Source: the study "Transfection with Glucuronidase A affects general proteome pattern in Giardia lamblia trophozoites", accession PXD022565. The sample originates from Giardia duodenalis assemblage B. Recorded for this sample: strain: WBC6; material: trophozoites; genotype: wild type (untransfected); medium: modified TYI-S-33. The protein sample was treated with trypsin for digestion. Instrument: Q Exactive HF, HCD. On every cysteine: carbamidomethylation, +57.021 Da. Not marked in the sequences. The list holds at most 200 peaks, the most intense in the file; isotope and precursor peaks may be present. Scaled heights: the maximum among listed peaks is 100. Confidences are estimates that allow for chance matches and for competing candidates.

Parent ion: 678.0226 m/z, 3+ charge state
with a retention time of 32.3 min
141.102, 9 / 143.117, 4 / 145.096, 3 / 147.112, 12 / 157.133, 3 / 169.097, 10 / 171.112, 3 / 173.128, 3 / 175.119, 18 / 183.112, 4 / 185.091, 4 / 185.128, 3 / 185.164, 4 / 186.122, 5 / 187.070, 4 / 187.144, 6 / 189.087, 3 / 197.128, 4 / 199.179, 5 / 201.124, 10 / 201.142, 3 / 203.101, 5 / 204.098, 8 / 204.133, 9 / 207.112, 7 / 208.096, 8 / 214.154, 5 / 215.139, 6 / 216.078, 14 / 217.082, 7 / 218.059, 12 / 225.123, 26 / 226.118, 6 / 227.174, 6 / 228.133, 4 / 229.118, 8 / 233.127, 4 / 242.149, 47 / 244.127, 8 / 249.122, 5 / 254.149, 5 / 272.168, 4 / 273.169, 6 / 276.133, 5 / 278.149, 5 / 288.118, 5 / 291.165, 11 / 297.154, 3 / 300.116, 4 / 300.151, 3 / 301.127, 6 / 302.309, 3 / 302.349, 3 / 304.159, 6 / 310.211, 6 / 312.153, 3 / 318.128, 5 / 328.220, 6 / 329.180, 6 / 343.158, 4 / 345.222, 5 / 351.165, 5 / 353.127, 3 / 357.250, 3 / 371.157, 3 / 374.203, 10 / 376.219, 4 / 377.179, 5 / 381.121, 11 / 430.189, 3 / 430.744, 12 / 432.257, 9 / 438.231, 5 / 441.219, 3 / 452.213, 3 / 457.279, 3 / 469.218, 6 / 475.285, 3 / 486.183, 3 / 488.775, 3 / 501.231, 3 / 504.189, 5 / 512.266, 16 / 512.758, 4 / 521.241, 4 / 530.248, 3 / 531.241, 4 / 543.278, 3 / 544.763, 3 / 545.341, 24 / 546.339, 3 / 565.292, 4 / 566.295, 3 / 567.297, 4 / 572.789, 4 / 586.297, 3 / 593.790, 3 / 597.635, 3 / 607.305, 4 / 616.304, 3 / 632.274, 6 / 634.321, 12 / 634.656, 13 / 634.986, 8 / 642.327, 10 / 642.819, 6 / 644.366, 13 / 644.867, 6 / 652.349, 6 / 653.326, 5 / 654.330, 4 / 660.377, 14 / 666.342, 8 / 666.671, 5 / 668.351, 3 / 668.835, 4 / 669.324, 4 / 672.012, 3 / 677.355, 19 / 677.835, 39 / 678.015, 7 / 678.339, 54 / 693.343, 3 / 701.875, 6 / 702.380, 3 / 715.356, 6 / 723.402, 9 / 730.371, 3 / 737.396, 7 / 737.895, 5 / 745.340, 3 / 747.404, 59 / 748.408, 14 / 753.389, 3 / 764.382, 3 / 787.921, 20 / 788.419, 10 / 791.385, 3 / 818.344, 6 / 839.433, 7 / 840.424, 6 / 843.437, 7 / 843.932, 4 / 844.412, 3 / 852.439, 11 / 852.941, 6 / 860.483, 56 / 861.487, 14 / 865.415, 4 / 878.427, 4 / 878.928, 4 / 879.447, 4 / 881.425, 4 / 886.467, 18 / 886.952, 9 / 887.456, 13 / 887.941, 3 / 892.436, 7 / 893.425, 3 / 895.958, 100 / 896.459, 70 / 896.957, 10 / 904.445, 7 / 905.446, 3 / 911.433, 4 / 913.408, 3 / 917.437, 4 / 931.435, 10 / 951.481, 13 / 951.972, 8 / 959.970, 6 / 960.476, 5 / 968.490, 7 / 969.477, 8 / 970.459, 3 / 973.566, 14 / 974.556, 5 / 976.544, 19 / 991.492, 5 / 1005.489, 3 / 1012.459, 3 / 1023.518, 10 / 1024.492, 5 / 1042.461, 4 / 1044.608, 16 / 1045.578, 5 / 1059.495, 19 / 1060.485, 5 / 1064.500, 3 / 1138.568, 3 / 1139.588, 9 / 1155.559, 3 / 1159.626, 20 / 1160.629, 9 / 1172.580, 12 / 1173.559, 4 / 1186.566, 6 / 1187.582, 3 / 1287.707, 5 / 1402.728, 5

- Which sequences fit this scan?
  LQSETADKDAIISDLKER [very high, 99%]

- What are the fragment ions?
  895.958 y16++ | 896.459 y16++ iso1 | 747.404 y6 | 860.483 y7 | 242.149 b2 | 225.123 b2-NH3 | 545.341 y4 | 787.921 y14++ | 1159.626 y10 | 1059.495 b10 | 175.119 y1 | 1044.608 y9 | 861.487 y7 iso1 | 973.566 y8 | 748.408 y6 iso1 | 660.377 y5 | 887.456 y16-NH3++ | 951.481 y17-NH3++ | 644.366 y11++ | 634.321 b12-H2O++ | 1172.580 b11 | 430.744 y7++ | 852.439 y15++ | 788.419 y14++ iso1 | 201.124 int(IS) | 896.957 y16++ iso2 | 374.203 y6++ | 886.952 y16-H2O++ | 1160.629 y10 iso1 | 432.257 y3 | 244.127 int(DK) | 229.118 int(DL) | 737.396 y13++ | 843.437 y15-H2O++ | 217.082 int(SE) | 644.867 y11++ iso1 | 273.169 y4++ | 852.941 y15++ iso1 | 304.159 y2 | 227.174 int(II) | 959.970 y17++ | 329.180 b3 | 701.875 y12++ | 318.128 int(SET) | 199.179 int(II-CO) | 960.476 y17++ iso1 | 737.895 y13++ iso1 | 1402.728 y12 | 288.118 int(TAD) | 1287.707 y11 | 214.154 a2 | 521.241 b10-H2O++ | 843.932 y15-H2O++ iso1 | 183.112 int(IS-H2O) | 1042.461 b10-NH3 | 300.116 int(SET-H2O) | 187.070 int(AD) | 157.133 int(AI-CO) | 185.128 int(AI) | 970.459 b9-H2O | 745.340 b7 | 189.087 int(SE-CO) | 173.128 int(IS-CO) | 672.012 precursor-H2O+++ | 730.371 y6-NH3 | 1155.559 b11-NH3 | 530.248 b10++ | 702.380 y12++ iso1 | 430.189 int(ADKD) | 312.153 b3-NH3
Probably co-isolated: CGYPYQLVGTAK/2 at m/z 678.83, with 147.112 y1 | 218.059 b2 | 376.219 y4 | 381.121 b3 | 475.285 y5 | 976.544 y9